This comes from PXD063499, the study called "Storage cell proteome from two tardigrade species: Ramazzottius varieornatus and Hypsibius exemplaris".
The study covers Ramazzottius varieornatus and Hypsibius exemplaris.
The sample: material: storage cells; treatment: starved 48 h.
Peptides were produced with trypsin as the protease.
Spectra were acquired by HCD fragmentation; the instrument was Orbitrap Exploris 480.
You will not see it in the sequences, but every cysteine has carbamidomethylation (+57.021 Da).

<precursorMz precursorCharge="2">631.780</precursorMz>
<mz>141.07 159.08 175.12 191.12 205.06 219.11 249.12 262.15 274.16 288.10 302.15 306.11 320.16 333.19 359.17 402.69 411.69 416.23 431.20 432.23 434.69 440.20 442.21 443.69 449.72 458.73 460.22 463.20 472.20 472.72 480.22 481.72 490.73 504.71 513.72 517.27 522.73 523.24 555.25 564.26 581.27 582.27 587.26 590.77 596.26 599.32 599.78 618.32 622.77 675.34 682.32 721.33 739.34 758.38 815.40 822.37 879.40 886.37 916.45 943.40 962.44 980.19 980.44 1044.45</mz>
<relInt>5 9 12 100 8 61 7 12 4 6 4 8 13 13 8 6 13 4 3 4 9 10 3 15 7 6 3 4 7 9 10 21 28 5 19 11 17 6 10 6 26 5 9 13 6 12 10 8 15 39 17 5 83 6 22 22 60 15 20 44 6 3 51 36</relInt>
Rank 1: AFTGM(+15.99)GTTM(+15.99)ASR
Probability correct: 99%
Modifications: oxidation on M5 and oxidation on M9; Theoretical neutral mass: 1261.5431 Da; Share of listed intensity explained: 84%; Cleavages seen: 11 of 11; Source protein: Vitellogenin domain-containing protein (RvY_01091-1, A0A1D1UL60); Location: 2588-2599; Observed mass: 1261.545 Da; Order not shown by the fragments: none
Fragment matches:
141.07 int(TG-H2O)
159.08 int(TG)
175.12 y1
191.12 a2
205.06 int(GM(+15.99))
219.11 b2
249.12 int(FT)
262.15 y2
288.10 int(TGM(+15.99)-H2O)
302.15 b3-H2O
306.11 int(TGM(+15.99))
320.16 b3
333.19 y3
359.17 b4-H2O
411.69 y8-CH4SO 2+
416.23 y4-CH4SO
434.69 y8-H2O 2+
440.20 y9-CH4SO 2+
443.69 y8 2+
460.22 b5-CH4SO
463.20 y4-NH3
472.20 y9 2+
480.22 y4
490.73 y10-CH4SO 2+
513.72 y10-H2O 2+
517.27 y5-CH4SO
522.73 y10 2+
564.26 y11-CH4SO 2+
581.27 y5
587.26 y11-H2O 2+
596.26 y11 2+
599.78 precursor-CH4SO 2+
618.32 y6-CH4SO
622.77 precursor-H2O 2+
675.34 y7-CH4SO
682.32 y6
721.33 y7-H2O
739.34 y7
822.37 y8-CH4SO
879.40 y9-CH4SO
886.37 y8
943.40 y9
980.44 y10-CH4SO
1044.45 y10